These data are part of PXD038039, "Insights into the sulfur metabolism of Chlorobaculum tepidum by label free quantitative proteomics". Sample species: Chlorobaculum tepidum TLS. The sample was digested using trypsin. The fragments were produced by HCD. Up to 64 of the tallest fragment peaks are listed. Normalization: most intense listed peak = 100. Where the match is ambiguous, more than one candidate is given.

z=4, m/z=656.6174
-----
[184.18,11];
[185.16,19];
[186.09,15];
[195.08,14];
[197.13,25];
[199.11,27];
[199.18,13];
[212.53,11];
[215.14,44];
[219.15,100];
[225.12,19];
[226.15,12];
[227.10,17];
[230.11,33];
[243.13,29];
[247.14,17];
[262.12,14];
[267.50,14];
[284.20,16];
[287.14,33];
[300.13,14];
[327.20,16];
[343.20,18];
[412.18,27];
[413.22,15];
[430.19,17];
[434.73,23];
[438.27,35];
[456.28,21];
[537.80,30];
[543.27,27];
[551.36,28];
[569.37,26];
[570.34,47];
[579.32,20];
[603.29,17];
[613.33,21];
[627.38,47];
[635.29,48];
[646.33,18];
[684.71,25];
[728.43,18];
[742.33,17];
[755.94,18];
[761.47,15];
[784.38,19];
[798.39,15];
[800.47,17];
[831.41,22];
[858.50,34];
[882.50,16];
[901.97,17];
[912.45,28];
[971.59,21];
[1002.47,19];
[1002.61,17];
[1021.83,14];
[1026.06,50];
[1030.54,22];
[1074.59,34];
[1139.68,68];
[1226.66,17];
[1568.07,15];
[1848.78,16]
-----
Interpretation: VFPTKPPFAEIEQPAIGNKIEAVK 60%
Neutral mass: 2622.440 Da
Marked peaks:
| m/z | ion |
|---|---|
| 858.50 | y8 |
| 971.59 | y9 |
| 1139.68 | y11 |
| 570.34 | y11++ |
| 1026.06 | y19++ |
| 247.14 | b2 |
| 219.15 | a2 |
| 327.20 | int. PTK |
| 413.22 | int. PPFA |